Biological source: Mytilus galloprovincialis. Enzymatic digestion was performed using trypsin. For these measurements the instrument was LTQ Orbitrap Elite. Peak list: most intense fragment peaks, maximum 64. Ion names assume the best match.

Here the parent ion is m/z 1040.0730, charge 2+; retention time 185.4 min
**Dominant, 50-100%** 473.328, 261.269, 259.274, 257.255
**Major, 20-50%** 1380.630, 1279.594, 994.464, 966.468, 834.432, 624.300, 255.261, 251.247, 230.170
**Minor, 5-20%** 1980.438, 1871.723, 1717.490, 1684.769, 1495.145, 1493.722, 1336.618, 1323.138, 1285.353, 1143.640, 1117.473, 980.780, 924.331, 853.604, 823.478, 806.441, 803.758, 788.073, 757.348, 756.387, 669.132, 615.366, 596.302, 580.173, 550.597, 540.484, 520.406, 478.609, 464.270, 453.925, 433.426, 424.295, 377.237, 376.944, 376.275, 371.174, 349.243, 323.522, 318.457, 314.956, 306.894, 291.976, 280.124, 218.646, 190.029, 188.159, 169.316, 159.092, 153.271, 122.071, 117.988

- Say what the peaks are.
  intact tag at 230.170, a1 at 349.243, internal-C(cam)PL at 371.174, y1 at 376.275, b1 at 377.237, b2 at 464.270, y2 at 473.328, a3 at 596.302, b3 at 624.300, a5 at 806.441, b5 at 834.432, a6 at 966.468, b6 at 994.464, b9 at 1279.594, b10 at 1380.630, b11 at 1493.722

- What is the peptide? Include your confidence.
  (tmt)-FSC(cam)PLC(cam)LGDTLIPK(tmt)
Certainty: confident, 99%